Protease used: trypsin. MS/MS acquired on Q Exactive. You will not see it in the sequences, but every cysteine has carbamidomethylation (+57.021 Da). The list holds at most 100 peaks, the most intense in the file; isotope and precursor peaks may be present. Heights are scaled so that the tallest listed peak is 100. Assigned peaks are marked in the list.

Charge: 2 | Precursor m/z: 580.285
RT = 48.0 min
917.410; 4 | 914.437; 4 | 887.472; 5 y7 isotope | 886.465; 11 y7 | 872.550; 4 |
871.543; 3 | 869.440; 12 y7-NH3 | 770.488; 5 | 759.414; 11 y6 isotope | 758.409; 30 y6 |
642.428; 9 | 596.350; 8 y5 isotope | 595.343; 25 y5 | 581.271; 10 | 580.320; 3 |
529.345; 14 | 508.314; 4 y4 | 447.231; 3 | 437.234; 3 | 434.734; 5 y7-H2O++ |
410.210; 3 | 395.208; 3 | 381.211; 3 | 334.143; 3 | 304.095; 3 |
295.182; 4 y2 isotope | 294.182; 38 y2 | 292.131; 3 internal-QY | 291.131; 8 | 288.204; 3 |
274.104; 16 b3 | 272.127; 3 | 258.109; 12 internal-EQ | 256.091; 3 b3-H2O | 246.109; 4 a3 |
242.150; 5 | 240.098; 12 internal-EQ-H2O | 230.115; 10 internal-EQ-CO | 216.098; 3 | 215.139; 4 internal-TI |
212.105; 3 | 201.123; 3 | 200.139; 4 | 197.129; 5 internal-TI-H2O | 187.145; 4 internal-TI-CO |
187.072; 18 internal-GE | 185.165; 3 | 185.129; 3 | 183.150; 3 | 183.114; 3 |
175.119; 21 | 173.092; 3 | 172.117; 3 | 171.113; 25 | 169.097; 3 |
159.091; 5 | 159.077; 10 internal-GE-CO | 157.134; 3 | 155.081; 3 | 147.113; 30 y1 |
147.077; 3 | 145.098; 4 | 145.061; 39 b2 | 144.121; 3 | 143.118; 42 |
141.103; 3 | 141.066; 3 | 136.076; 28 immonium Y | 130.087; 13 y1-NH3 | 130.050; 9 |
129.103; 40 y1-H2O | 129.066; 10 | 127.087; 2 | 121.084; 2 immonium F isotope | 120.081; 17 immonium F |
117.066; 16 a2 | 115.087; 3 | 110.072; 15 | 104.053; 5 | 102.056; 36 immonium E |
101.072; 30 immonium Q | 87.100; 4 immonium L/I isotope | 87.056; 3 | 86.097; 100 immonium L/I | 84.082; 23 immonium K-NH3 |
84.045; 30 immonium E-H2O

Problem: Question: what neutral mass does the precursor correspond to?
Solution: Applying (m/z − 1.00728) × 2 yields 1158.555 Da.

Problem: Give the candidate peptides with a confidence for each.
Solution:
* SGEQYSTIFK	confident, 99%
Probably mixed in: GADHVTNTATQIQIIR (3+), giving 129.07 b2 | 175.12 y1 | 288.20 y2 | 529.35 y4 | 581.27 b6 | 642.43 y5 | 770.49 y6 | 871.54 y7